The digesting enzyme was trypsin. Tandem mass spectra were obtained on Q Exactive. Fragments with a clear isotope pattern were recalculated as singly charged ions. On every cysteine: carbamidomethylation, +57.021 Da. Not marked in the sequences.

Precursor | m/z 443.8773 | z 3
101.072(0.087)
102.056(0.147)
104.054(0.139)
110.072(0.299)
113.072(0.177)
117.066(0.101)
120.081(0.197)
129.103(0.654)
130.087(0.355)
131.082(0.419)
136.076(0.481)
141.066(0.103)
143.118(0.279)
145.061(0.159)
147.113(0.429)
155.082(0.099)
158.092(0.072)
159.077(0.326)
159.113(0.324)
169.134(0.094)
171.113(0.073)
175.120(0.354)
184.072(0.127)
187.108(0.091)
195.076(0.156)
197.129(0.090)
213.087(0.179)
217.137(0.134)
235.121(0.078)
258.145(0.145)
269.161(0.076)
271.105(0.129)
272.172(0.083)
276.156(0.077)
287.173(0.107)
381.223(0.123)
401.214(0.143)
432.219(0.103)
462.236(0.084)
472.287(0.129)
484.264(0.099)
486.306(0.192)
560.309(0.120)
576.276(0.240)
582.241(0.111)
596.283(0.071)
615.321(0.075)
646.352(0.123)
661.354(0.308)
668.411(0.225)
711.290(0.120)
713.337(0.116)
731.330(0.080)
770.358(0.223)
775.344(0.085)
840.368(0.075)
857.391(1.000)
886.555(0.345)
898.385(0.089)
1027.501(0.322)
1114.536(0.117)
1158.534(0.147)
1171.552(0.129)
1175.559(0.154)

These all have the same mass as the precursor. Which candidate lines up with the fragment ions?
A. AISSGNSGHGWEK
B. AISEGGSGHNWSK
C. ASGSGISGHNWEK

The answer is C.

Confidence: almost certain
Fragment annotation: 147.113: y1, 276.156: y2, 462.236: y3, 576.276: y4, 713.337: y5, 770.358: y6, 857.391: y7, 1027.501: y9, 1114.536: y10, 1171.552: y11, 159.077: b2, 129.103: y1-H2O, 130.087: y1-NH3, 258.145: y2-H2O, 840.368: y7-NH3, 141.066: b2-H2O, 131.082: a2, 102.056: immonium E, 110.072: immonium H